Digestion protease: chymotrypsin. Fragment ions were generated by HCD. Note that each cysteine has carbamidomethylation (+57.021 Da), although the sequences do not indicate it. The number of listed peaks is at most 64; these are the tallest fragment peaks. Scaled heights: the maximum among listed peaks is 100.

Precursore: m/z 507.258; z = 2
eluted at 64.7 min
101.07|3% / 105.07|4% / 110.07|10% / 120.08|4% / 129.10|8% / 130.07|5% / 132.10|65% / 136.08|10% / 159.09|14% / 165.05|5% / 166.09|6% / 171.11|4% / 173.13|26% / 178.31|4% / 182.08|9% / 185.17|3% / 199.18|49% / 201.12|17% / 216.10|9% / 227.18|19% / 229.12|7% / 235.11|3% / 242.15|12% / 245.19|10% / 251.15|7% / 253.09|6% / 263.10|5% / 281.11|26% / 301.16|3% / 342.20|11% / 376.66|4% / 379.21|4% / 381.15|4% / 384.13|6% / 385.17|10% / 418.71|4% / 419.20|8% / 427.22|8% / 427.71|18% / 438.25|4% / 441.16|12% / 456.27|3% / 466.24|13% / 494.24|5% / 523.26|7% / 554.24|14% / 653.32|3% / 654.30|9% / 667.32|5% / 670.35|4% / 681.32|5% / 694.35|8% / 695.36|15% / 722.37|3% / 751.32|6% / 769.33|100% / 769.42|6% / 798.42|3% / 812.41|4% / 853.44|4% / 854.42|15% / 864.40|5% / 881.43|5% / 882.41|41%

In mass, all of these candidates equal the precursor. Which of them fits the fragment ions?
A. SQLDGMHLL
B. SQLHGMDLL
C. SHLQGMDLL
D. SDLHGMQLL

(B)
Matched b and y ions stand at 7 for A, 10 for B, 8 for C and 5 for D.

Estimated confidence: 0.99
Explained peaks: 101.07 imm Q, 110.07 imm H, 132.10 y1, 201.12 int. DL-CO, 216.10 b2, 227.18 y2-H2O, 229.12 int. DL, 242.15 int. QL, 245.19 y2, 251.15 int. LH, 342.20 y3-H2O, 376.66 b7-NH3++, 379.21 int. QLH, 385.17 b7++, 438.25 a4, 441.16 int. HGMD, 466.24 b4, 523.26 b5, 654.30 b6, 667.32 y6-H2O, 751.32 b7-H2O, 769.33 b7, 798.42 y7, 854.42 a8, 864.40 b8-H2O, 882.41 b8